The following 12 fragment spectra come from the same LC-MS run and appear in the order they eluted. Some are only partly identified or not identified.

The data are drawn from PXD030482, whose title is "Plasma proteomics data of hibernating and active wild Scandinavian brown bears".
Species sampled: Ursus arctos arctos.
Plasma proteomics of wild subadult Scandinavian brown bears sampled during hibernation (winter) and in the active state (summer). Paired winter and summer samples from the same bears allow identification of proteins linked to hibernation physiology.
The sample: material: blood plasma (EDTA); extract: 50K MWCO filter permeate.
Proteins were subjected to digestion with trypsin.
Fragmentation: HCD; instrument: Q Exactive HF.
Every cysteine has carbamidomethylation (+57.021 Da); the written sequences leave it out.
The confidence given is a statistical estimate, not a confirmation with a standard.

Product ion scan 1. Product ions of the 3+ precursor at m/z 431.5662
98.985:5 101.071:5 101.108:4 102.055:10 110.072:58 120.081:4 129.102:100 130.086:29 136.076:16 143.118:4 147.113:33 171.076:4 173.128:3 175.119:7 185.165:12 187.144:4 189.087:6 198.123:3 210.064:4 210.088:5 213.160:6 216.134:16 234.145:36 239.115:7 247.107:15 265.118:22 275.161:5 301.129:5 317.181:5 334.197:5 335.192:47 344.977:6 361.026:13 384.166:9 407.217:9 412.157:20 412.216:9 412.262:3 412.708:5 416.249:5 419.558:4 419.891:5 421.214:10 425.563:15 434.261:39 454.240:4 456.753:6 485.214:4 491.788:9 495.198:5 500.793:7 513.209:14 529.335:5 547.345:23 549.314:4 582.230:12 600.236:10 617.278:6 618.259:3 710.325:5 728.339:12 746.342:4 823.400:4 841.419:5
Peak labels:
- 147.113: y1
- 234.145: y2
- 335.192: y3
- 434.261: y4
- 547.345: y5
- 500.793: y9(2+)
- 334.197: y9(3+)
- 746.342: b6
- 129.102: y1-H2O
- 130.086: y1-NH3
- 216.134: y2-H2O
- 317.181: y3-H2O
- 416.249: y4-H2O
- 529.335: y5-H2O
- 491.788: y9-H2O(2+)
- 513.209: b4-H2O
- 600.236: b5-H2O
- 728.339: b6-H2O
- 841.419: b7-H2O
- 421.214: b7-H2O(2+)
- 102.055: a1
- 265.118: a2
- 425.563: prec-H2O(3+)
- 171.076: internal TS-H2O
- 185.165: internal LV-CO
- 189.087: internal TS
- 213.160: internal LV
- 239.115: internal HT
- 301.129: internal YH
- 454.240: internal HTSK
- 101.108: Imm-K
- 110.072: Imm-H
- 136.076: Imm-Y
ID: EYHTSKLVTSK
Est. probability: 0.99
Calculated monoisotopic mass: 1291.6772 Da
Measured neutral mass: 1291.677 Da
Residues the ladder does not order: E1-Y2, H3-K6

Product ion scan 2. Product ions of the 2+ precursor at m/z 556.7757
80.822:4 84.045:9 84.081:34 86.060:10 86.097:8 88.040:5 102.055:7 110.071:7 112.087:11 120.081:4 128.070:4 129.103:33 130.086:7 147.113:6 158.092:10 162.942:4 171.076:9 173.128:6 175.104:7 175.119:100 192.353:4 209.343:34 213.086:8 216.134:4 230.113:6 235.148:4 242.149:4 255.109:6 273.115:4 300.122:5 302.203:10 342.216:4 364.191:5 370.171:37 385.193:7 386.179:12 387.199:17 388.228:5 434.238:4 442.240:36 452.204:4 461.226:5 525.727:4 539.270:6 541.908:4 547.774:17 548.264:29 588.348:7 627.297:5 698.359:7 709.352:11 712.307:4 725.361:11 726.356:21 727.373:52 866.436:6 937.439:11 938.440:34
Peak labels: -
ID: not identified
Measured neutral mass: 1111.537 Da

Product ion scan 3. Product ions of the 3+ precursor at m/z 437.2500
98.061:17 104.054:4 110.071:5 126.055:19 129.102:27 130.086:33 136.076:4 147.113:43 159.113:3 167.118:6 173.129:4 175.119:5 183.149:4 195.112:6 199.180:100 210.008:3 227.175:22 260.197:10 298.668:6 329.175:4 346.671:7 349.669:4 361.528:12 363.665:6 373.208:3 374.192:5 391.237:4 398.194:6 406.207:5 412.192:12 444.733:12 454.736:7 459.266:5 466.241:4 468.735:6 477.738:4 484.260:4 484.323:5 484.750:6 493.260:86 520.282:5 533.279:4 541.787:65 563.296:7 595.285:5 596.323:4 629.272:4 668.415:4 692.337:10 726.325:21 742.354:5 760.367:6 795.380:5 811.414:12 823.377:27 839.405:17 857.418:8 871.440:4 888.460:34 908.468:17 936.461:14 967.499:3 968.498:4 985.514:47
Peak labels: -
ID: unassigned
Measured neutral mass: 1308.728 Da

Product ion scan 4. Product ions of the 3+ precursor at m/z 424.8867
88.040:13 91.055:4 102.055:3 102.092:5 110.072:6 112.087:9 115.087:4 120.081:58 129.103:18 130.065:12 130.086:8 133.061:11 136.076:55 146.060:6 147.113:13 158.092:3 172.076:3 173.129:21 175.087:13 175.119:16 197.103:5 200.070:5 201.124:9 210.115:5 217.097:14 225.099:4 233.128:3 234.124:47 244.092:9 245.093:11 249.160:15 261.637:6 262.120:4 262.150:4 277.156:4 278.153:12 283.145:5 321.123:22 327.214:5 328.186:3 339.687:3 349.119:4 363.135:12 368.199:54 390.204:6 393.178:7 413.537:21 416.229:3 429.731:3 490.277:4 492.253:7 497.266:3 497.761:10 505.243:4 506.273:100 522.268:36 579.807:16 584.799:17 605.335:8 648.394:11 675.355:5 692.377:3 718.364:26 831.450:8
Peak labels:
- 175.119: y1
- 262.150: y2
- 522.268: y4
- 261.637: y4(2+)
- 339.687: y5(2+)
- 368.199: y6(2+)
- 506.273: y8(2+)
- 579.807: y9(2+)
- 262.120: b2
- 158.092: y1-NH3
- 505.243: y4-NH3
- 718.364: y6-NH3
- 831.450: y7-NH3
- 416.229: y7-NH3(2+)
- 497.266: y8-H2O(2+)
- 497.761: y8-NH3(2+)
- 245.093: b2-NH3
- 234.124: a2
- 249.160: internal YL-CO
- 277.156: internal YL
- 327.214: internal LGR
- 490.277: internal YLGR
- 112.087: Imm-R-NH3
- 120.081: Imm-F
- 136.076: Imm-Y
ID: NFYLGRPYSR
Est. probability: 0.95
Calculated monoisotopic mass: 1271.6411 Da
Measured neutral mass: 1271.638 Da
Residues the ladder does not order: Y3-L4, P7-Y8

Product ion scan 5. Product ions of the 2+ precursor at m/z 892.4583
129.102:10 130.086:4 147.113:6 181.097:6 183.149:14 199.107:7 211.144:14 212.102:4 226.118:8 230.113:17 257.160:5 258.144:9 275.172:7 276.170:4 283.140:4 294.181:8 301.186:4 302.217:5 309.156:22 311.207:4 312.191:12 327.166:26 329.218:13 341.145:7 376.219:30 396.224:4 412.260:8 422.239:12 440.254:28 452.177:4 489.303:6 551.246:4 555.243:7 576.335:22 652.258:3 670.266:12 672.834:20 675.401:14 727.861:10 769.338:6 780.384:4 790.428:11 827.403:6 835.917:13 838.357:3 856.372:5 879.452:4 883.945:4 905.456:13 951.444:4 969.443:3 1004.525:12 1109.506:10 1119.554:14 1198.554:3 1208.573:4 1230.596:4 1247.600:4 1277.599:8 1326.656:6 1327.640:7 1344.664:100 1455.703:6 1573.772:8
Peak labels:
- 147.113: y1
- 294.181: y2
- 1455.703: y12
- 329.218: b3
- 129.102: y1-H2O
- 130.086: y1-NH3
- 276.170: y2-H2O
- 311.207: b3-H2O
- 312.191: b3-NH3
- 1344.664: b12-NH3
- 672.834: b12-NH3(2+)
- 883.945: prec-NH3(2+)
ID: SIKIDFTADQIEEFK
Est. probability: 0.70
Measured neutral mass: 1782.902 Da

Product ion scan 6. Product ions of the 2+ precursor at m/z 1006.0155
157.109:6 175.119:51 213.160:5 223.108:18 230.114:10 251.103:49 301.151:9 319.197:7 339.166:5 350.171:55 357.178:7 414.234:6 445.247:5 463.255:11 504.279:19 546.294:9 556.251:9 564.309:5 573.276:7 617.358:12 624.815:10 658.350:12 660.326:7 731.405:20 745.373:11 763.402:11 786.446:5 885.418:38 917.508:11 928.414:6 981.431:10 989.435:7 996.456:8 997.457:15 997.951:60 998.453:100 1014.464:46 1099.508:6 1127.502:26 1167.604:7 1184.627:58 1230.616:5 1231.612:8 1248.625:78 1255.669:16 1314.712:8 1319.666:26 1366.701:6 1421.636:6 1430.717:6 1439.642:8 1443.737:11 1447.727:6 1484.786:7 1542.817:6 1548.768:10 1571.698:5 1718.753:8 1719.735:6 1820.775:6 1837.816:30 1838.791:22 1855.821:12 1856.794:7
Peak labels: -
ID: no peptide assigned
Measured neutral mass: 2010.016 Da

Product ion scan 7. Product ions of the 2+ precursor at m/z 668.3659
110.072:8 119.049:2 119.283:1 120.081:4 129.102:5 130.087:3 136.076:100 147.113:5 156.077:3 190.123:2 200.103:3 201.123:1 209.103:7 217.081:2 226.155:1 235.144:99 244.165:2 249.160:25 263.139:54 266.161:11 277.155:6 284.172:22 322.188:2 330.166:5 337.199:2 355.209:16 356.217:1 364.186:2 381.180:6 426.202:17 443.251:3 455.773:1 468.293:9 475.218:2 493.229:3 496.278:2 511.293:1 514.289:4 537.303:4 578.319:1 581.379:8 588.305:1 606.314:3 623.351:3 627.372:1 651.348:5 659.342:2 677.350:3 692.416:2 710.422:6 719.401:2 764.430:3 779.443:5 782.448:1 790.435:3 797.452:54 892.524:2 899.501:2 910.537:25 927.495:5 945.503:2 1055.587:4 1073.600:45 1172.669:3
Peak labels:
- 147.113: y1
- 284.172: y2
- 355.209: y3
- 468.293: y4
- 581.379: y5
- 710.422: y6
- 797.452: y7
- 910.537: y8
- 455.773: y8(2+)
- 1073.600: y9
- 537.303: y9(2+)
- 1172.669: y10
- 263.139: b2
- 426.202: b3
- 129.102: y1-H2O
- 130.087: y1-NH3
- 266.161: y2-H2O
- 337.199: y3-H2O
- 692.416: y6-H2O
- 779.443: y7-H2O
- 892.524: y8-H2O
- 1055.587: y9-H2O
- 578.319: y10-NH3(2+)
- 235.144: a2
- 201.123: internal IS
- 209.103: internal AH
- 217.081: internal SE
- 249.160: internal YI-CO
- 277.155: internal YI
- 322.188: internal LAH
- 330.166: internal ISE
- 356.217: internal ELL
- 364.186: internal YIS
- 443.251: internal ISEL
- 493.229: internal YISE
- 110.072: Imm-H
- 136.076: Imm-Y
ID: YVYISELLAHK
Est. probability: 0.90
Calculated monoisotopic mass: 1334.7234 Da
Measured neutral mass: 1334.717 Da
Residues the ladder does not order: none

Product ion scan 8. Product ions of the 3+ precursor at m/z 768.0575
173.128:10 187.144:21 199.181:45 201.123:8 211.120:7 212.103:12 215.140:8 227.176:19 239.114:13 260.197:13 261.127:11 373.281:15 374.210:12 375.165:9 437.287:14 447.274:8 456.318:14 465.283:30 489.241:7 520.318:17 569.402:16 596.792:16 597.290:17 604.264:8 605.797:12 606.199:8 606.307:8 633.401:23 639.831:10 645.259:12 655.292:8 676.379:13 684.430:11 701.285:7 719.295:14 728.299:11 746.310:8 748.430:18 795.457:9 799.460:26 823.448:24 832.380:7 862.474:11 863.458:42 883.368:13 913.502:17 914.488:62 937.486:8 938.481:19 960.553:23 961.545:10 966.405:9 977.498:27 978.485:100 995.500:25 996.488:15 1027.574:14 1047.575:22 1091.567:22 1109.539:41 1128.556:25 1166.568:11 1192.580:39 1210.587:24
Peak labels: -
ID: none found
Measured neutral mass: 2301.151 Da
Part of the spectrum fits: IITHPNFNGNTLDNDIM[Oxidation]LIK (3+), giving b2 227.176, y2 260.197, y3 373.281, b4 465.283, y4 520.318, y5 633.401, b6 676.379, y6 748.430, b7 823.448, y7 862.474, b8 937.486, y8 977.498

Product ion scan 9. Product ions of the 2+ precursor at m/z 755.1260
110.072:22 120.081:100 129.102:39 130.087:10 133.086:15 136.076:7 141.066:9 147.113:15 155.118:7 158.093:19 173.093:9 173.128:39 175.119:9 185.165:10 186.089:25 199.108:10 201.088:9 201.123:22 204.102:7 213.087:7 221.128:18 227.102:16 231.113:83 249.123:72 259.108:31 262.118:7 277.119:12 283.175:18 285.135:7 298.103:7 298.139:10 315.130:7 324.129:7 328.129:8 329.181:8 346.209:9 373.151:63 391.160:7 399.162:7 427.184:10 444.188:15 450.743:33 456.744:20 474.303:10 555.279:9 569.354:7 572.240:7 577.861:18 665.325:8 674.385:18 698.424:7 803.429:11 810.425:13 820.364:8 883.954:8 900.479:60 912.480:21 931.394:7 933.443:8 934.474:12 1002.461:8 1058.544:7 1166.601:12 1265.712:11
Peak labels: -
ID: unidentified
Measured neutral mass: 1508.237 Da

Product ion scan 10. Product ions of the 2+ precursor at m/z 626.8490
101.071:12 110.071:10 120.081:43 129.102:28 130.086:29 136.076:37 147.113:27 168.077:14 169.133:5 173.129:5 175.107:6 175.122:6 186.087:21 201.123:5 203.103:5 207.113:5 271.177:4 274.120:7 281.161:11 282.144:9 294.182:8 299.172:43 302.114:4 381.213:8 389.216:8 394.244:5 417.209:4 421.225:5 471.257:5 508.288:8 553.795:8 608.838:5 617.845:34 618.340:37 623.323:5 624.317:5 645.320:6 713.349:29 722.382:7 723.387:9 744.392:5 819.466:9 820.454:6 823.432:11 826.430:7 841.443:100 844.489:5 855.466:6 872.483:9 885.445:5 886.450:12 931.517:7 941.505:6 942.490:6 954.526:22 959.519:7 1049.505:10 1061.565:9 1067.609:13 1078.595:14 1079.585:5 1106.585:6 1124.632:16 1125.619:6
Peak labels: -
ID: unidentified
Measured neutral mass: 1251.683 Da

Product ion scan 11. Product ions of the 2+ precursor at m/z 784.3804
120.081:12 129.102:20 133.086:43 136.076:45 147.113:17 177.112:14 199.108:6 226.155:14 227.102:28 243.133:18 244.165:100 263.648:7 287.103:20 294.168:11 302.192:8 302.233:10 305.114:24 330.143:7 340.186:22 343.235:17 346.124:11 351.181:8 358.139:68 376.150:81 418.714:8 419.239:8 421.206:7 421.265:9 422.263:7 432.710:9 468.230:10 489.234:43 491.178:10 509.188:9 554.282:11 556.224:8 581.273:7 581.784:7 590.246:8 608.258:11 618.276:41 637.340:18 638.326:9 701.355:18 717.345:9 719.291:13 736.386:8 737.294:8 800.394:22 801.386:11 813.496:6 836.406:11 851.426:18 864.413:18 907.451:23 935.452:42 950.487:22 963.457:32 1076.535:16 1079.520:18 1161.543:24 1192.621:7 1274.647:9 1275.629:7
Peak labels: -
ID: unknown
Measured neutral mass: 1566.746 Da

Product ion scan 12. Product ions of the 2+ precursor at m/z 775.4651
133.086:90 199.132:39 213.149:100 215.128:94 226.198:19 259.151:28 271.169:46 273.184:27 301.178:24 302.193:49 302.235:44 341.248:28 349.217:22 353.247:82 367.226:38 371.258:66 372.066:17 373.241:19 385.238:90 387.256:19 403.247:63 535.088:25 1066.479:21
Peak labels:
- 385.238: b4
ID: TVALLPRPWEVIR
Est. probability: 0.30
Measured neutral mass: 1548.916 Da